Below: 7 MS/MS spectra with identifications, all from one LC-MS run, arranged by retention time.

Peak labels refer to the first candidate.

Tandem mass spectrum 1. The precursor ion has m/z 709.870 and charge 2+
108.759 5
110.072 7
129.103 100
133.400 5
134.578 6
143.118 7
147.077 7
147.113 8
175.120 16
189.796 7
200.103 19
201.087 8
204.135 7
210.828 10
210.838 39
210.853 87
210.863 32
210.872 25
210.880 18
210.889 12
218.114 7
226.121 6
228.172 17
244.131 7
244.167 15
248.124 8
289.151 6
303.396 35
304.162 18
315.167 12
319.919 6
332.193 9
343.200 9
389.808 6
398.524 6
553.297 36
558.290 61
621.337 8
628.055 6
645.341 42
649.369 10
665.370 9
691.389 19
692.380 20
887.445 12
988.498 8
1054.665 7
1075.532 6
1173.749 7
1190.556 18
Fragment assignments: 147.11 = y1 +K, 204.14 = y2 +G, 332.19 = y3 +Q, 558.29 = y5 +PE, 887.45 = y8 +ETV, 988.50 = y9 +T, 1075.53 = y10 +S, 1190.56 = y11 +D, 228.17 = b2 +VK, 343.20 = b3 +D, 129.10 = y1-18, 315.17 = y3-17
Match: VKDSTETVPEQGK picked at isotope +1, 0.99
Elemental formula: C59H100N16O24
Cleavages seen: 8 of 12
Residues the ladder does not order: V1-K2, E6-V8, P9-E10

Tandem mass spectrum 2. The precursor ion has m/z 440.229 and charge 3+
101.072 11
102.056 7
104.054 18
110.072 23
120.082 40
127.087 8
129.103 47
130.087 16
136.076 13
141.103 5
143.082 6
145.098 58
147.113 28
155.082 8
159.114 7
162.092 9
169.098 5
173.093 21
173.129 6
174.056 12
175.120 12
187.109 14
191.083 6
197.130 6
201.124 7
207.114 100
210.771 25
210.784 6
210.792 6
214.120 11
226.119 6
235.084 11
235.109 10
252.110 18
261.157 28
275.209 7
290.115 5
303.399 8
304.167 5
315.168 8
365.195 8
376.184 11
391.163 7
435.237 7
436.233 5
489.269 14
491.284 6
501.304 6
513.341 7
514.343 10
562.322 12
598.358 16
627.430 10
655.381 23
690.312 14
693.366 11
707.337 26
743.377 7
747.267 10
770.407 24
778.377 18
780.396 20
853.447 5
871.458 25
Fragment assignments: 147.11 = y1 +K, 275.21 = y2 +K, 501.30 = y4 +PE, 598.36 = y5 +P, 655.38 = y6 +G, 770.41 = y7 +N(+0.98), 871.46 = y8 +T, 436.23 = y8^2+, 235.11 = b2 +SF, 129.10 = y1-18, 130.09 = y1-17, 853.45 = y8-18, 207.11 = a2, 214.12 = GGV internal, 315.17 = GGVT internal, 102.06 = immonium E, 120.08 = immonium F
Match: SFGGVTN(+0.98)GPPEKK, 0.99
Elemental formula: C58H91N15O20
Cleavages seen: 8 of 12
Residues the ladder does not order: S1-F2, G3-V5, P10-E11

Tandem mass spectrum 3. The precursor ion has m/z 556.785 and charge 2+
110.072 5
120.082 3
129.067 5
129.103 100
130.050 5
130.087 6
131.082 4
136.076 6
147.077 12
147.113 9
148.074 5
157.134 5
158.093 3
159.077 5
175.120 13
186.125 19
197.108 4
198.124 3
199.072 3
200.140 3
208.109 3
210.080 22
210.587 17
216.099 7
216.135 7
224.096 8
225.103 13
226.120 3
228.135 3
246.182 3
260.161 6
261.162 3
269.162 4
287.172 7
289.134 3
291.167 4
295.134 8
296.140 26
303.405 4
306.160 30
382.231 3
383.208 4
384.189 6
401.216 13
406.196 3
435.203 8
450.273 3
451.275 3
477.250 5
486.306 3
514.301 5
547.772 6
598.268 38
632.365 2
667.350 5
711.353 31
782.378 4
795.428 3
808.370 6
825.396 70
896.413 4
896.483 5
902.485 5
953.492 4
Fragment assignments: 175.12 = y1 +R, 306.16 = y2 +M, 435.20 = y3 +E, 598.27 = y4 +Y, 711.35 = y5 +I, 825.40 = y6 +N, 953.49 = y7 +K, 477.25 = y7^2+, 159.08 = b2 +TG, 287.17 = b3 +K, 401.22 = b4 +N, 514.30 = b5 +I, 158.09 = y1-17, 289.13 = y2-17, 808.37 = y6-17, 269.16 = b3-18, 383.21 = b4-18, 384.19 = b4-17, 131.08 = a2, 486.31 = a5, 547.77 = parent-17^2+, 186.13 = GK internal, 200.14 = NI-28 internal, 228.14 = NI internal, 406.20 = IYE internal, 136.08 = immonium Y
Match: TGKNIYEMR picked at isotope +1, 0.99
Elemental formula: C47H78N14O15S
Cleavages seen: 7 of 8
Residues the ladder does not order: T1-G2

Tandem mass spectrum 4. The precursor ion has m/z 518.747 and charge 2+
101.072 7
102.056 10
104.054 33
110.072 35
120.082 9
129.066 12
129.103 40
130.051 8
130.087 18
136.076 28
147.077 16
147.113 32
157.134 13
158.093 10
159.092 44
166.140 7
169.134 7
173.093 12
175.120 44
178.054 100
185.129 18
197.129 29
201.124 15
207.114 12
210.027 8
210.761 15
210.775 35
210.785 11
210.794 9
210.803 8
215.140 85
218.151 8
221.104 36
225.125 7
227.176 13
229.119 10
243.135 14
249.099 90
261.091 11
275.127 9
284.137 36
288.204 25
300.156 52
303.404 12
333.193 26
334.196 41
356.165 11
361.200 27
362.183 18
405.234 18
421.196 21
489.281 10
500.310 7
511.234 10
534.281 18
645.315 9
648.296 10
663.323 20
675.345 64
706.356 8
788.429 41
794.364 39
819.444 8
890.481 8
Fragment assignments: 147.08 = y1 +Q, 284.14 = y2 +H, 421.20 = y3 +H, 534.28 = y4 +L, 663.32 = y5 +E, 794.36 = y6 +M, 243.14 = b2 +EI, 129.07 = y1-18, 130.05 = y1-17, 645.32 = y5-18, 225.13 = b2-18, 356.17 = b3-18, 102.06 = a1, 215.14 = a2, 511.23 = MELH internal, 101.07 = immonium Q, 104.05 = immonium M, 110.07 = immonium H
Match: EIMELHHQ, 0.99
Elemental formula: C44H69N13O14S
Cleavages seen: 6 of 7
Residues the ladder does not order: E1-I2

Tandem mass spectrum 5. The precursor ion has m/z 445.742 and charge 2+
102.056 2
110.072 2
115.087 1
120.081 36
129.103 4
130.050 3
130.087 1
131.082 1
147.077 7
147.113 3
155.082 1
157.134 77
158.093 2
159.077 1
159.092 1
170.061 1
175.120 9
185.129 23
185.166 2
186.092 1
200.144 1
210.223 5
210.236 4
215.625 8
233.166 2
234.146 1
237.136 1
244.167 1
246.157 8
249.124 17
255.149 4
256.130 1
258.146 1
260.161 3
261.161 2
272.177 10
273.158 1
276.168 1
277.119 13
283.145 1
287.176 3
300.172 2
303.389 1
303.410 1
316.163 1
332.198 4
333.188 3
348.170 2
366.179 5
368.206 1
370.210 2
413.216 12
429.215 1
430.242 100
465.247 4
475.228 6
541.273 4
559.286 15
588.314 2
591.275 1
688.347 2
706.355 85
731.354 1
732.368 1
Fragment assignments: 175.12 = y1 +R, 276.17 = y2 +T, 333.19 = y3 +G, 430.24 = y4 +P, 215.63 = y4^2+, 559.29 = y5 +E, 706.36 = y6 +F, 185.13 = b2 +AI, 332.20 = b3 +F, 158.09 = y1-17, 316.16 = y3-17, 413.22 = y4-17, 541.27 = y5-18, 688.35 = y6-18, 157.13 = a2, 131.08 = GT-28 internal, 155.08 = PG internal, 159.08 = GT internal, 233.17 = IF-28 internal, 249.12 = FE-28 internal, 256.13 = PGT internal, 261.16 = IF internal, 277.12 = FE internal, 102.06 = immonium E, 120.08 = immonium F
Match: AIFEPGTR, 0.99
Elemental formula: C40H63N11O12
Cleavages seen: 6 of 7
Residues the ladder does not order: A1-I2

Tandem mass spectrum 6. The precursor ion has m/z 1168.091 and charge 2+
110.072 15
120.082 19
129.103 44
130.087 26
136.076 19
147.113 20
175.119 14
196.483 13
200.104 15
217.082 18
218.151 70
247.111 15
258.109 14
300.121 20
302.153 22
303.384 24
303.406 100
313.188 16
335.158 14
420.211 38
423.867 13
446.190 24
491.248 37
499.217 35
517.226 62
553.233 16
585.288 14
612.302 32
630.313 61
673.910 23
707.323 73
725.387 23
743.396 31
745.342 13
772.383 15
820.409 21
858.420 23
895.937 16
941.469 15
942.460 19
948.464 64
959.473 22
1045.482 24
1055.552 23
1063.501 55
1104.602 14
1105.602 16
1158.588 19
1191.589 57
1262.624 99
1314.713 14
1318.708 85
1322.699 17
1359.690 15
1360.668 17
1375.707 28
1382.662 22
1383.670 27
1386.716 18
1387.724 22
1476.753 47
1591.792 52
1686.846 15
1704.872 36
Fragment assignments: 147.11 = y1 +K, 218.15 = y2 +A, 420.21 = y4 +SD, 491.25 = y5 +A, 707.32 = y7 +SE, 820.41 = y8 +I, 948.46 = y10 +GA, 1063.50 = y11 +D, 1191.59 = y12 +K, 1262.62 = y13 +A, 1375.71 = y14 +I, 1476.75 = y15 +T, 1591.79 = y16 +D, 1704.87 = y17 +L, 446.19 = b4, 517.23 = b5 +A, 630.31 = b6 +L, 743.40 = b7 +L, 858.42 = b8 +D, 959.47 = b9 +T, 1386.72 = b13, 129.10 = y1-18, 130.09 = y1-17, 1045.48 = y11-18, 300.12 = b3-18, 499.22 = b5-18, 612.30 = b6-18, 725.39 = b7-18, 941.47 = b9-18, 1158.59 = parent-18^2+, 200.10 = QA internal, 217.08 = SE internal, 258.11 = EQ internal, 313.19 = QAL internal, 1387.72 = b13 iso1
Match: TSEQALLDTIAKDGAISEASDAK picked at isotope +1, 0.99
Elemental formula: C97H164N26O40
Cleavages seen: 16 of 22
Residues the ladder does not order: T1-Q4, G14-A15, S17-E18, S20-D21

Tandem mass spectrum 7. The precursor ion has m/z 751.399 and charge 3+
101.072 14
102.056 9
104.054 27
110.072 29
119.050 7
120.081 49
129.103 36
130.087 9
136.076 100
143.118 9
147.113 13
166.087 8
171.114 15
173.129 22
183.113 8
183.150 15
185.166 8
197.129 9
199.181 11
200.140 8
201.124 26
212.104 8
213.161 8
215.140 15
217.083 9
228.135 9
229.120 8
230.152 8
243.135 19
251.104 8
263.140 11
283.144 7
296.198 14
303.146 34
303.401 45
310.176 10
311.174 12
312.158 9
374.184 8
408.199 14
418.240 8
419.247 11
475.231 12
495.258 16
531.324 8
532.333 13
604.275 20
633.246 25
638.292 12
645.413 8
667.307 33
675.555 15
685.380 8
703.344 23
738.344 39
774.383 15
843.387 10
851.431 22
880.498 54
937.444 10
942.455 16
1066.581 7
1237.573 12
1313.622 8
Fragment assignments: 147.11 = y1 +K, 310.18 = y2 +Y, 495.26 = y4 +GQ, 667.31 = y6 +GD, 738.34 = y7 +A, 851.43 = y8 +L, 1237.57 = y11 +EEQ, 201.12 = b2 +LS, 685.38 = b6, 129.10 = y1-18, 130.09 = y1-17, 183.11 = b2-18, 296.20 = b3-18, 173.13 = a2, 101.07 = immonium Q, 102.06 = immonium E, 136.08 = immonium Y
Match: LSLEEITKVEEQLAGDGQYK picked at isotope +2, 0.90
Elemental formula: C98H160N24O36
Cleavages seen: 9 of 19
Residues the ladder does not order: L1-S2, L3-I6, T7-V9, E10-Q12, G15-D16, G17-Q18

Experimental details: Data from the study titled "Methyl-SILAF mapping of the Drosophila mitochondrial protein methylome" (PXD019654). The biological material was derived from Drosophila melanogaster. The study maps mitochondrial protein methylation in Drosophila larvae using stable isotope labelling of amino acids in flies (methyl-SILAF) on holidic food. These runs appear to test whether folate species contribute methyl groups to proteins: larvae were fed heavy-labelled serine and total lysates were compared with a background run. The protein sample was treated with trypsin for digestion. The experiment used HCD for fragmentation.